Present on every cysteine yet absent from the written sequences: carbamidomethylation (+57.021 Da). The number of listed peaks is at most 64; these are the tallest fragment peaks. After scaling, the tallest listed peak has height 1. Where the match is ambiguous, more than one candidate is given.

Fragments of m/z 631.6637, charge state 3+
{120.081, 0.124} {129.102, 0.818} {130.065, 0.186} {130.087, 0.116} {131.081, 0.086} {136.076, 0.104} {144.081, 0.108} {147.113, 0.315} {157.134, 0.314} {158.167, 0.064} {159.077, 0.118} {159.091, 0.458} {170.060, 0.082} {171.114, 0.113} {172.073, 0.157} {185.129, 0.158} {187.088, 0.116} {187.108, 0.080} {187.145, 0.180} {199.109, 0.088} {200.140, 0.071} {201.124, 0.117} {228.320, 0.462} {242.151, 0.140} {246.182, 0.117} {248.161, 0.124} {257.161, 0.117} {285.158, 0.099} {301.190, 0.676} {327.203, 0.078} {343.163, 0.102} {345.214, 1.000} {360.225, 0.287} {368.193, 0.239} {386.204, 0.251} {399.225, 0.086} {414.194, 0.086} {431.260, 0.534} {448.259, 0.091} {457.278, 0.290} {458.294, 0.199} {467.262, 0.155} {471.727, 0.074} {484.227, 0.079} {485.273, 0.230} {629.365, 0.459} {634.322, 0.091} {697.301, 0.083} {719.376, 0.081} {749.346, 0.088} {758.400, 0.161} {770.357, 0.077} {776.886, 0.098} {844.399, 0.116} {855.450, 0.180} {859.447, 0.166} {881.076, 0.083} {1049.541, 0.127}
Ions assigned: Imm-F = 120.081 | y1-H2O = 129.102 | y1-NH3 = 130.087 | y1 = 147.113 | a2 = 157.134 | b2 = 185.129 | y2-NH3 = 187.108 | b3 = 242.151 | y3 = 301.190 | int. AGVD = 343.163 | y4 = 448.259 | y12++ = 634.322 | y14++ = 719.376 | y15++ = 776.886 | y8 = 855.450 | y10 = 1049.541
Putative peptide: IAGVDAVAFGHAHAQFPGK (confidence 99%)
Formula: C87H129N25O23
Explained intensity: 31%
Bond coverage: 10 of 18
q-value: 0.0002
From protein: 2',3'-cyclic-nucleotide 2'-phosphodiesterase/3'-nucleotidase (cpdB, A0AAX2J2Q8)
Residues: 250-268
Protein's organism: Kingella kingae
Precursor neutral mass: 1891.969 Da
Order not shown by the fragments: I1-A2, A6-V7, A8-F9, G10-H11, A12-Q15, P17-G18

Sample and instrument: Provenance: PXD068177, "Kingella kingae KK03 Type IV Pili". Sample origin: Kingella kingae PYKK081. Pili sheared from plate-grown bacteria, ultracentrifuged and ammonium sulfate precipitated; PreOmics iST in-solution LysC/trypsin digestion; nano UPLC on Orbitrap Exploris 480, data-dependent acquisition; MaxQuant search. Conditions of this sample: strain: KK03; genotype: wild type; material: purified type IV pili; medium: chocolate agar. Protease: trypsin. Recorded on Orbitrap Exploris 480.